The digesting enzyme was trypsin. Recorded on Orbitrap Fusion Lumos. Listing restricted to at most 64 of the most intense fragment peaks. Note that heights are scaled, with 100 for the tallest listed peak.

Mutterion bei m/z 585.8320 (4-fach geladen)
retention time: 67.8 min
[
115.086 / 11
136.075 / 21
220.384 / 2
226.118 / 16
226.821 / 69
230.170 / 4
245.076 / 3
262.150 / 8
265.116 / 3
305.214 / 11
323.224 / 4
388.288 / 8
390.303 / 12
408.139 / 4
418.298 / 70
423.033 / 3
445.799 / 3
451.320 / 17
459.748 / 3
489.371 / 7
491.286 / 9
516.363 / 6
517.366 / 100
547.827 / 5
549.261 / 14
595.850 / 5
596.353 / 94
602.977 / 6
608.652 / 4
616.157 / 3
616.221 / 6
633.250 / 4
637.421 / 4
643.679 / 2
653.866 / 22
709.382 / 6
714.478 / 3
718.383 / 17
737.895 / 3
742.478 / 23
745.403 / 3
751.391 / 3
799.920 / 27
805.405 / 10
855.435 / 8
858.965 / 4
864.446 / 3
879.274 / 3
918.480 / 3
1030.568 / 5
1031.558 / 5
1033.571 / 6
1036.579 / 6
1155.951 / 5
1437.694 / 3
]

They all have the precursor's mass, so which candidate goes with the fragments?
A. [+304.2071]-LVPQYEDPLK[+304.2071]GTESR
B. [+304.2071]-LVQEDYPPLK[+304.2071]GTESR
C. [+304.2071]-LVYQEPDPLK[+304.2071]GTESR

Answer: A
Matched b and y ions per candidate: 12 for A, 8 for B and 9 for C.

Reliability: secure, 99%
Identified fragments: 136.075 [immonium Y], 226.118 [int(PQ)], 245.076 [int(ED)], 262.150 [y2], 305.214 [intact tag], 390.303 [a1], 408.139 [int(YED)], 418.298 [b1], 489.371 [a2], 491.286 [y6^2], 517.366 [b2], 547.827 [y7^2], 549.261 [y5], 596.353 [y8^2], 608.652 [y13^3], 633.250 [int(PQYED)], 653.866 [y9^2], 709.382 [y10-18^2], 714.478 [a4], 718.383 [y10^2], 742.478 [b4], 799.920 [y11^2], 855.435 [y12-17^2]